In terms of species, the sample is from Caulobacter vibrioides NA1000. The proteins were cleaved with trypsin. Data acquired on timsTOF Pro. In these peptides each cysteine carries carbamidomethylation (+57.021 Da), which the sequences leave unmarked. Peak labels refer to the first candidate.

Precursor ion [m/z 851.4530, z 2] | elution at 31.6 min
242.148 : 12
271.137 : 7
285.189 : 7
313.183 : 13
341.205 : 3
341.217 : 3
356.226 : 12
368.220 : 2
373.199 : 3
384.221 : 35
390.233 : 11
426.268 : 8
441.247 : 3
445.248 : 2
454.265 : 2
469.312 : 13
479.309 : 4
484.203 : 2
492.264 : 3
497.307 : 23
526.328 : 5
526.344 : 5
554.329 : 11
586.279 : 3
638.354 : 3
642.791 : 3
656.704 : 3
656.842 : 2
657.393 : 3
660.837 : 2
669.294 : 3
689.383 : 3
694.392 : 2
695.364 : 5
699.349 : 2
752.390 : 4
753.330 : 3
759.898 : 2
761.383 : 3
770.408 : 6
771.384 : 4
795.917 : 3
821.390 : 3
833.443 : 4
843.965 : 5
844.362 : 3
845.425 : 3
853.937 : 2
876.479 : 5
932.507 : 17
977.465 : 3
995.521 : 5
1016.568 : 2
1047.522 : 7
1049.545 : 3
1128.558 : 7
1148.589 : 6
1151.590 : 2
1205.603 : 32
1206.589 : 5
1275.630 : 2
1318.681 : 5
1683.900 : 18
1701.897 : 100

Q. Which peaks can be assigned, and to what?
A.
390.233 y4
689.383 y7
932.507 y10
1047.522 y11
1148.589 y12
1205.603 y13
1318.681 y14
695.364 y15++
242.148 b3
313.183 b4
384.221 b5
497.307 b6
554.329 b7
770.408 b9
1128.558 b13
752.390 b9-H2O
995.521 b12-H2O
285.189 a4
356.226 a5
469.312 a6
1701.897 precursor
271.137 internal-AGAA

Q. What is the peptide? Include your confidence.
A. IAGAALGTDGSVDAITAAK (secure)

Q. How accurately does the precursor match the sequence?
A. The expected m/z is 851.4545, making the error -1.8 ppm.